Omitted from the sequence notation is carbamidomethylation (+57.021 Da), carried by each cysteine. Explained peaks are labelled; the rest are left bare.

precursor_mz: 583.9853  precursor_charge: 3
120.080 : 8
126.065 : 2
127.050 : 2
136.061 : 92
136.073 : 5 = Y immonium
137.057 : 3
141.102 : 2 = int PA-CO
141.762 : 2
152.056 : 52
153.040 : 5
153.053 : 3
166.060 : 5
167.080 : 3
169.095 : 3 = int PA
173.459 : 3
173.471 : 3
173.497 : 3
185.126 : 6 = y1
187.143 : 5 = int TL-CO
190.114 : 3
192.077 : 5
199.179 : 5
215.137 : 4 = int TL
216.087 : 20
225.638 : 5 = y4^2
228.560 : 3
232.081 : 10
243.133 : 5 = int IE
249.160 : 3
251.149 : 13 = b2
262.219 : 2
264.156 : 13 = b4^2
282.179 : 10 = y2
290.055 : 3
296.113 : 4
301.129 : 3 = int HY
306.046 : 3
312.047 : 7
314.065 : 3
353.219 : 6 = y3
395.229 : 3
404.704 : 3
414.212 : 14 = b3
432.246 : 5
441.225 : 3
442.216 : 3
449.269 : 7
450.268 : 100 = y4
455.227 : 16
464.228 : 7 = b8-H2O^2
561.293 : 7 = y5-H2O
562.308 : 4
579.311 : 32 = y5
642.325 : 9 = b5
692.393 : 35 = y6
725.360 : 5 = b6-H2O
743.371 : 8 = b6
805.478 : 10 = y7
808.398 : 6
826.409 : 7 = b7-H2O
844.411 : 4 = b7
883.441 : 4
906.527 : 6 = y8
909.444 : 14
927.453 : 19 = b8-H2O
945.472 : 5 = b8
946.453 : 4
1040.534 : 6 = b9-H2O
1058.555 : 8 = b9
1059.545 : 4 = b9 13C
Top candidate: IHYLDTTTLIEPAPR[+10.0083] (almost certain, 99%)
Mods: a heavy SILAC label on R15 | Formula: C73[13C]6H126N16[15N]4O24 | Calculated mass: 1748.9337 Da | Share of listed intensity explained: 53% | Backbone bonds with an ion: 13 of 14 | From protein: Crk-like protein (CRKL, P46109) | Protein's organism: Homo sapiens | Residues whose order the peaks leave open: I1-H2

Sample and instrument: The specimen is from Homo sapiens. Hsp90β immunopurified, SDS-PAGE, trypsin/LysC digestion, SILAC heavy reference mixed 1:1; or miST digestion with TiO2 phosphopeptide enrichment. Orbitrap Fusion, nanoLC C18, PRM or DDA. The spectra were recorded on Orbitrap Fusion.